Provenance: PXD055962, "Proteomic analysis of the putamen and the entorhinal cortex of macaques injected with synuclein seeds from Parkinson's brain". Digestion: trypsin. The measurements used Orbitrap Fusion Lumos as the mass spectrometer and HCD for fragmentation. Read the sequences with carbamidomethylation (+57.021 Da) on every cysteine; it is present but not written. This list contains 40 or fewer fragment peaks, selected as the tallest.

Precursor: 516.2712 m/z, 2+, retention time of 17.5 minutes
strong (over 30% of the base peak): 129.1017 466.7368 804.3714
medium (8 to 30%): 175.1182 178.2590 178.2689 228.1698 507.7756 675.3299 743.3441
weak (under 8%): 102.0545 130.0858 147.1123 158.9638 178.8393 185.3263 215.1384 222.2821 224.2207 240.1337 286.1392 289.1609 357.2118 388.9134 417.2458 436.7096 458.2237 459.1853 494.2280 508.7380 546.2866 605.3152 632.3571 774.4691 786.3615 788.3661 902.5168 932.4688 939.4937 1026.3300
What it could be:
1. VKEEEIER: high, 99%
Calculated monoisotopic mass: 1030.5295 Da
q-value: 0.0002
Protein: Homer protein homolog 1 (HOMER1, A0A2I3MSS7)
Precursor neutral mass: 1030.528 Da
Residues the ladder does not order: I6-E7
Peak labels: y6 = 804.37, y7^2 = 466.74, y5 = 675.33, b2 = 228.17, y1 = 175.12, y7-NH3^2 = 458.22, y6-H2O = 786.36, y4 = 546.29, y3 = 417.25, y7 = 932.47, b3 = 357.21, Imm-E = 102.05